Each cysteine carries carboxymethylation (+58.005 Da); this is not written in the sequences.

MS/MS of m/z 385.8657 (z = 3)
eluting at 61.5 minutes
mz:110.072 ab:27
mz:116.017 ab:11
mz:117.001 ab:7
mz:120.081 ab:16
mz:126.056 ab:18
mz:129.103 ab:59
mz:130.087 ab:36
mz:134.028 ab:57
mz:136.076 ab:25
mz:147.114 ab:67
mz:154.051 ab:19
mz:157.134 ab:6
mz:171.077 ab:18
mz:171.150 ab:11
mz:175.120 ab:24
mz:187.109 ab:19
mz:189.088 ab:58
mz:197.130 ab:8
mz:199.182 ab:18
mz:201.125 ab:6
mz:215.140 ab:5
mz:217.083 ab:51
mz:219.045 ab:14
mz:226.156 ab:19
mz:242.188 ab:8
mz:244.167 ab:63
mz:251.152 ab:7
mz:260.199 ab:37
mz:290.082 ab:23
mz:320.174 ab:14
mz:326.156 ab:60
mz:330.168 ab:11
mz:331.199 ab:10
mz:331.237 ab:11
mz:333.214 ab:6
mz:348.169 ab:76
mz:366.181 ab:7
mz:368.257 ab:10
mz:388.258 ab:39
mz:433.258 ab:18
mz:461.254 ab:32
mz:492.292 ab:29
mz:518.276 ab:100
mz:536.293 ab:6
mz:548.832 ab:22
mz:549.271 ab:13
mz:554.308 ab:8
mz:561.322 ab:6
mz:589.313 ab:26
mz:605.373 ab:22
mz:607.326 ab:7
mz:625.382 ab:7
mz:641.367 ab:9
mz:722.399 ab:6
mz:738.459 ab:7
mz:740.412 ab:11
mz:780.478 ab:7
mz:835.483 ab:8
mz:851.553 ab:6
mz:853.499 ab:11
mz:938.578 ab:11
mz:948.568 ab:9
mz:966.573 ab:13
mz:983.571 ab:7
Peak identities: H immonium at 110.072; y1-18 at 129.103; y1-17 at 130.087; y1 at 147.114; a2 at 201.125; y2-18 at 242.188; y2 at 260.199; internal GAC at 290.082; y3 at 331.237; b3-18 at 348.169; b3 at 366.181; y4 at 388.258; b4-18 at 461.254; b5-18 at 518.276; b5 at 536.293; y5 at 549.271; b6-18 at 589.313; b6 at 607.326
Match: EVHLGACGALK - 99%
Mass error: -0.1 ppm
Bonds covered: 7 of 10
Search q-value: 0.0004
Organism: Homo sapiens
Precursor neutral mass: 1154.575 Da
Order not shown by the fragments: E1-H3, L4-G5

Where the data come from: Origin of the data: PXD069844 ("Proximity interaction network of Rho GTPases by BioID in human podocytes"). Organism of origin: Homo sapiens. Digestion: trypsin. The spectra were recorded on Orbitrap Fusion.